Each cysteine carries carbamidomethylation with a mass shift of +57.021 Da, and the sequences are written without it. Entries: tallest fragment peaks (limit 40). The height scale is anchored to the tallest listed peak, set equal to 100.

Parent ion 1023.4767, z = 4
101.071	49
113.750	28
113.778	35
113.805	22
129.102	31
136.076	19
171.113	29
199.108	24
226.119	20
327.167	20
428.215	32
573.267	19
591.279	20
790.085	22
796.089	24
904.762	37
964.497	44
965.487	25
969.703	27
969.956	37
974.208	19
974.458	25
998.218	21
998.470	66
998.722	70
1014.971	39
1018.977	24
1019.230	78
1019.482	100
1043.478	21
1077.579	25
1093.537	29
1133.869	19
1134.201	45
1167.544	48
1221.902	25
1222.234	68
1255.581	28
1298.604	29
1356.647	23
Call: TPQTYTTTQVEEPHYEPSNESSYTDKISSATTAIADK
Conf.: probable, 90%
PTMs: none
Theoretical neutral mass: 4089.8815 Da
Mass error: -0.9 ppm
Backbone bonds with an ion: 10 of 36
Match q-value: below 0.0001
Residues whose order the peaks leave open: T7-E12, P13-E16, P17-K26, S28-K37
Fragment ions: 101.071 = immonium Q; 129.102 = y1-H2O+; 136.076 = immonium Y; 171.113 = a2+; 199.108 = b2+; 327.167 = b3+; 428.215 = b4+; 573.267 = b5-H2O+; 591.279 = b5+; 904.762 = y25+++; 964.497 = y10+; 998.218 = y36++++; 998.470 = y36++++ M+1; 998.722 = y36++++ M+2; 1018.977 = p-H2O++++; 1019.230 = p-NH3++++; 1019.482 = p-NH3++++ M+1; 1077.579 = y11+; 1093.537 = y21++; 1133.869 = y31+++; 1134.201 = y31+++ M+1; 1167.544 = y32+++; 1221.902 = y33+++; 1222.234 = y33+++ M+1; 1255.581 = y34+++; 1356.647 = y25++

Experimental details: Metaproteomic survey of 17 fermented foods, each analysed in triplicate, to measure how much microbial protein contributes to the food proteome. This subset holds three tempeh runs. Experimental condition: material: tempeh; extract: SDS lysate, S-Trap tryptic peptides. For digestion, trypsin was used. Setup: Orbitrap Exploris 480, HCD.